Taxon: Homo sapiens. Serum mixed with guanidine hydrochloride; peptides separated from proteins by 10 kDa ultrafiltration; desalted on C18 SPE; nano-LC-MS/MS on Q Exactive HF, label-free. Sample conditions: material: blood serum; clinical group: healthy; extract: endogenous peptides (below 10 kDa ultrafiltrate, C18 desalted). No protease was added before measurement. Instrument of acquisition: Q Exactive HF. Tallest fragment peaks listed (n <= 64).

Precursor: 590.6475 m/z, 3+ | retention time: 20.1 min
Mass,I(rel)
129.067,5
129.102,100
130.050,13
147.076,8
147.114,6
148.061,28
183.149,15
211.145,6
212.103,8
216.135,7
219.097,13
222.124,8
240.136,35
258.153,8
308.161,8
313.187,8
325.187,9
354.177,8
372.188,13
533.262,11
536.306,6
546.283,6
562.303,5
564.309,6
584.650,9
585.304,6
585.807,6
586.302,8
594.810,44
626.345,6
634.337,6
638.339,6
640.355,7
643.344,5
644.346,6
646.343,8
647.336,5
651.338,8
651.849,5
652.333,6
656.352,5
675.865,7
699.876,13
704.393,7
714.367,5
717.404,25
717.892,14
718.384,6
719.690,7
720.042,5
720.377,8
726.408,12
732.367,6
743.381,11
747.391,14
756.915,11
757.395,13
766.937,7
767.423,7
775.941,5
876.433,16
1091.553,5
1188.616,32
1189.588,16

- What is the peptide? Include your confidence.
    EKNPLPSKETIEQEK, high

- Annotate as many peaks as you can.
  147.114 → y1
533.262 → y4
646.343 → y5
747.391 → y6
876.433 → y7
1091.553 → y9
546.283 → y9^2
1188.616 → y10
594.810 → y10^2
699.876 → y12^2
372.188 → b3
129.102 → y1-H2O
585.807 → y10-H2O^2
586.302 → y10-NH3^2
240.136 → b2-H2O
354.177 → b3-H2O
564.309 → b5-H2O
584.650 → p-H2O^3
313.187 → internal PSK
325.187 → internal NPL

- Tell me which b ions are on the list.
  b3.

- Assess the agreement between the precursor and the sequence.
  Error in ppm: 0.0 (calculated m/z 590.6475).

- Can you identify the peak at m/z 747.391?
  The ion observed at m/z 747.391 is y6. It represents the last 6 residues (TIEQEK), charge 1+.